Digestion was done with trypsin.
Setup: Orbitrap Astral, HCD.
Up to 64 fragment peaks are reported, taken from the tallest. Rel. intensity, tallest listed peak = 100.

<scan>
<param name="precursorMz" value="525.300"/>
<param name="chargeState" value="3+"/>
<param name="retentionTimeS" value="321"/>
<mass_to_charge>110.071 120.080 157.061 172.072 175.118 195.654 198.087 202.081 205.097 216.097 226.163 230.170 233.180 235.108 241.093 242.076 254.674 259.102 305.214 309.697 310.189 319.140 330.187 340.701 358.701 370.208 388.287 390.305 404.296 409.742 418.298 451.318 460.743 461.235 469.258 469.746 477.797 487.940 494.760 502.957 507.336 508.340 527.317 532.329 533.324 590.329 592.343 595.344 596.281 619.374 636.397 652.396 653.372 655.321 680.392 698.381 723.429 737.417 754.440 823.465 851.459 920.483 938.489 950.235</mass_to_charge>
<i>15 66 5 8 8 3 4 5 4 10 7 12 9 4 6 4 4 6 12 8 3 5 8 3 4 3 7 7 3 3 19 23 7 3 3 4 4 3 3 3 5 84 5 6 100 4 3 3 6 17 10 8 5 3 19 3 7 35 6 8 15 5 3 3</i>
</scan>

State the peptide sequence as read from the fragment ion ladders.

Precursor record: m/z 525.300 | charge 3+ | neutral mass 1572.878 Da.

y series read C-terminus first; origin at water plus a proton (19.018):
y1 451.318: +432.300 = K(+304.21)
y2 508.340: +57.022 = G
y3 636.397: +128.057 = Q
y4 723.429: +87.032 = S
Remaining mass between the last y ion and MH+: 850.46 = an unread stretch

With a proton (1.007) as the starting point, the b ladder from the N-terminus reads:
b1 418.298: +417.291 = L/I with the terminal +304.21
b2 533.324: +115.026 = D
b3 680.392: +147.068 = F
b4 737.417: +57.025 = G
b5 851.459: +114.042 = N
b6 938.489: +87.030 = S
From the last b ion to the whole peptide (MH+, less water): 617.39 = an unread stretch

The peptide that matches is (+304.21)-LDFGNSQGK(+304.21), with a calculated mass of 1572.876 Da. Caveat: nothing in these steps tells L from I.

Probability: 0.99
Explained peaks: 120.08 [imm. F], 172.07 [int(GN)], 198.09 [int(SQ-H2O)], 202.08 [int(NS)], 205.10 [int(FG)], 216.10 [int(SQ)], 226.16 [y1++], 241.09 [int(GNS-H2O)], 254.67 [y2++], 259.10 [int(GNS)], 305.21 [whole tag], 310.19 [y3-NH3++], 319.14 [int(FGN)], 390.31 [a1], 418.30 [b1], 451.32 [y1], 508.34 [y2], 533.32 [b2], 619.37 [y3-NH3], 636.40 [y3], 652.40 [a3], 680.39 [b3], 723.43 [y4], 737.42 [b4], 823.47 [a5], 851.46 [b5], 920.48 [b6-H2O], 938.49 [b6]